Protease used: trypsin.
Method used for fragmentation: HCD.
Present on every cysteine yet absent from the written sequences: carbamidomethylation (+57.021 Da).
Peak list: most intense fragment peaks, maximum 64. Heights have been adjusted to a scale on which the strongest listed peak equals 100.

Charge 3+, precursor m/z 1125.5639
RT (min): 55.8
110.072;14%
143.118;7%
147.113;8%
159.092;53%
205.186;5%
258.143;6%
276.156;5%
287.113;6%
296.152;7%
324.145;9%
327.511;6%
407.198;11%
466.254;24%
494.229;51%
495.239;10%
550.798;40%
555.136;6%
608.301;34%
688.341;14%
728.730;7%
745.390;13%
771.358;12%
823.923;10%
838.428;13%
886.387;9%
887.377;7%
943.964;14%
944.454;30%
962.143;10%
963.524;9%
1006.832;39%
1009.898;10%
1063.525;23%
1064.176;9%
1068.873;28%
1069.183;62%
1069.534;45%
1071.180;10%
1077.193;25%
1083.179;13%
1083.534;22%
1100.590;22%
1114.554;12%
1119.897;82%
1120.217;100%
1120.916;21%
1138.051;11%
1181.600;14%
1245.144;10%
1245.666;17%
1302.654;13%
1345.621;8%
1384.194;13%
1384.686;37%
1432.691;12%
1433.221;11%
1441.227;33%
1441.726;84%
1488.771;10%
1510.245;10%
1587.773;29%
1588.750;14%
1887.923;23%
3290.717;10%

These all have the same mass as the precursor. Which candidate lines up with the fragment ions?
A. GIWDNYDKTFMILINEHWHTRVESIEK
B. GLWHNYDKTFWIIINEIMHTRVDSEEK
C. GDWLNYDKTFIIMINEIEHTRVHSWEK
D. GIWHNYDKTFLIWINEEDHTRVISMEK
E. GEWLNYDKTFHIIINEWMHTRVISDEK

D; GIWHNYDKTFLIWINEEDHTRVISMEK. Matched b and y ions stand at 2 for A, 12 for B, 2 for C, 19 for D and 4 for E.

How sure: 99%
What each peak is: [(110.072, "immonium H"), (143.118, "a2"), (147.113, "y1"), (159.092, "immonium W"), (258.143, "y2-H2O"), (276.156, "y2"), (296.152, "int. WH-CO"), (324.145, "int. WH"), (407.198, "y3"), (494.229, "y4"), (550.798, "y9²⁺"), (608.301, "b5"), (688.341, "b11²⁺"), (771.358, "b6"), (886.387, "b7"), (943.964, "y15²⁺"), (963.524, "y8"), (1006.832, "y24³⁺"), (1100.590, "y9"), (1119.897, "prec-NH3³⁺"), (1138.051, "b18²⁺"), (1245.144, "y20²⁺"), (1302.654, "y21²⁺"), (1384.194, "y22²⁺"), (1384.686, "b22²⁺"), (1441.227, "b23²⁺"), (1441.726, "b23²⁺ 13C"), (1488.771, "b12")]